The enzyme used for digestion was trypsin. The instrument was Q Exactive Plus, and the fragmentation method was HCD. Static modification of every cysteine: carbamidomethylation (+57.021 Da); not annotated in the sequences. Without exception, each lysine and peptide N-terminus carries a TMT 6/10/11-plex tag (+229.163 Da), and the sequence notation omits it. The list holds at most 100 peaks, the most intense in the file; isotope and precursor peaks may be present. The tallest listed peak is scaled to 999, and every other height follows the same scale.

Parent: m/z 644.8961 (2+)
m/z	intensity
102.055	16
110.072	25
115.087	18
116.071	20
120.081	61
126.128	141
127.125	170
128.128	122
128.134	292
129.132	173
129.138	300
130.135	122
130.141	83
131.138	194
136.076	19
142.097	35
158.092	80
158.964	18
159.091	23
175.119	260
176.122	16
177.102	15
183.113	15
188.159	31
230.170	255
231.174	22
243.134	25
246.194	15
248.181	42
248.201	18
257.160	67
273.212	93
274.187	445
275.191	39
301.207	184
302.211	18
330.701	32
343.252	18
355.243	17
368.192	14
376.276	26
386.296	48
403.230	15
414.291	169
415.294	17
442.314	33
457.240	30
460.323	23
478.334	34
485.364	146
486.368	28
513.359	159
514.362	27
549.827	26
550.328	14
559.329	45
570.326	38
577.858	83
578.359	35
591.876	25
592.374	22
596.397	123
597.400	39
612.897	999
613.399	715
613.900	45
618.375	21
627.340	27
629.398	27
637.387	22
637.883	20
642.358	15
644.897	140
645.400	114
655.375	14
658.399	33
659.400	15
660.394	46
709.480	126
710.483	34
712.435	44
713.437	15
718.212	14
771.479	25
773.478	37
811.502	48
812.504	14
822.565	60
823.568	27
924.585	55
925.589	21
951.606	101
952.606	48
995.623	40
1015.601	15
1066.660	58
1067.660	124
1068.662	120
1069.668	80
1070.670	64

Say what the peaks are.
* 175.119 = y1
* 274.187 = y2
* 403.230 = y3
* 629.398 = y5
* 301.207 = b1
* 414.291 = b2
* 513.359 = b3
* 660.394 = b4
* 773.478 = b5
* 1015.601 = b7
* 158.092 = y1-NH3
* 257.160 = y2-NH3
* 712.435 = y6-CH4SO
* 811.502 = y7-CH4SO
* 924.585 = y8-CH4SO
* 596.397 = b4-CH4SO
* 709.480 = b5-CH4SO
* 822.565 = b6-CH4SO
* 951.606 = b7-CH4SO
* 273.212 = a1
* 386.296 = a2
* 485.364 = a3
* 612.897 = precursor-CH4SO²⁺
* 644.897 = precursor²⁺
* 102.055 = imm. E
* 230.170 = intact tag
* 126.128 = reporter ion
* 127.125 = reporter ion
* 128.128 = reporter ion
* 128.134 = reporter ion
* 129.132 = reporter ion
* 129.138 = reporter ion
* 130.135 = reporter ion
* 130.141 = reporter ion
* 131.138 = reporter ion
* 176.122 = y1 M+1
* 231.174 = intact tag M+1
* 275.191 = y2 M+1
* 302.211 = b1 M+1
* 415.294 = b2 M+1
* 486.368 = a3 M+1
* 514.362 = b3 M+1
* 597.400 = b4-CH4SO M+1
* 613.399 = precursor-CH4SO²⁺ M+1
* 613.900 = precursor-CH4SO²⁺ M+2
* 645.400 = precursor²⁺ M+1
* 710.483 = b5-CH4SO M+1
* 713.437 = y6-CH4SO M+1
* 812.504 = y7-CH4SO M+1
* 823.568 = b6-CH4SO M+1
* 925.589 = y8-CH4SO M+1
* 952.606 = b7-CH4SO M+1

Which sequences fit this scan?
{"ALVM(ox)LLEVR": "99%"}

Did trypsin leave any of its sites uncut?
No.

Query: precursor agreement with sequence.
Using the theoretical m/z of 644.8966, one obtains an error of -0.8 ppm.

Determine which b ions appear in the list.
b1, b2, b3, b4, b5 and b7.